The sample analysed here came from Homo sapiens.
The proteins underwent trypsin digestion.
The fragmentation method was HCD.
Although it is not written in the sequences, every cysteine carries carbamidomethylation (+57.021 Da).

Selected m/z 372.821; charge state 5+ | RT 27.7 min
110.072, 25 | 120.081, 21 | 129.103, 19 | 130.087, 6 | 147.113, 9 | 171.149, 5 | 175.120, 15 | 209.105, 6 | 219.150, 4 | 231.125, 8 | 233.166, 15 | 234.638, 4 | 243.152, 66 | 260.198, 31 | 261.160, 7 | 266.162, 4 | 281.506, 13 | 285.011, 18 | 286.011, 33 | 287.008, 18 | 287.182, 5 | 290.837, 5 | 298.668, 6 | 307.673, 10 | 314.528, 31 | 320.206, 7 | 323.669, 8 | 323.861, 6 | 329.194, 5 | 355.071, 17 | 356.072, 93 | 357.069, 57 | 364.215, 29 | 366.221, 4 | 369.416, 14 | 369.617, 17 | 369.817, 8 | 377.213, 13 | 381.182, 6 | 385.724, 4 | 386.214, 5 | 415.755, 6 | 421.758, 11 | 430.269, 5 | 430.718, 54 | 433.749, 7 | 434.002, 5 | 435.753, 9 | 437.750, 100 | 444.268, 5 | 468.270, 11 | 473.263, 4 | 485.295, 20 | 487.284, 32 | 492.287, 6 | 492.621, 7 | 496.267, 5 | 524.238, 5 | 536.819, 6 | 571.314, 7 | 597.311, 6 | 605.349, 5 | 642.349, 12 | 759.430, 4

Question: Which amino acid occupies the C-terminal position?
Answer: R (arginine).

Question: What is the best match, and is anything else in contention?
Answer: KASVHKHVVFLEPGRR
Confidence in the match: confident

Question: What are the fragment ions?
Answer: 175.120 = y1, 130.087 = y3³⁺, 485.295 = y4, 243.152 = y4²⁺, 307.673 = y5²⁺, 364.215 = y6²⁺, 437.750 = y7²⁺, 487.284 = y8²⁺, 536.819 = y9²⁺, 605.349 = y10²⁺, 492.287 = y12³⁺, 444.268 = b8²⁺, 468.270 = y4-NH3, 234.638 = y4-NH3²⁺, 597.311 = y5-NH3, 298.668 = y5-H2O²⁺, 385.724 = b7-H2O²⁺, 386.214 = b7-NH3²⁺, 435.753 = b8-NH3²⁺, 369.416 = precursor-NH3⁵⁺, 233.166 = internal FL-CO, 261.160 = internal FL, 266.162 = internal HK, 110.072 = imm H, 120.081 = imm F, 369.617 = precursor-NH3⁵⁺ iso1, 369.817 = precursor-NH3⁵⁺ iso2, 492.621 = y12³⁺ iso1

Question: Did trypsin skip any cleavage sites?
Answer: Uncut after K1, K6 and R15; total 3.

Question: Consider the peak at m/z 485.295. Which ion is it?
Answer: m/z 485.295 is identified as y4, representing the last 4 residues (PGRR), charge 1+.

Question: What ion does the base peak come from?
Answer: m/z: 437.750 | Ion: y7²⁺ | Description: the last 7 residues (FLEPGRR), charge 2+

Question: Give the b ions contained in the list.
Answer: b8.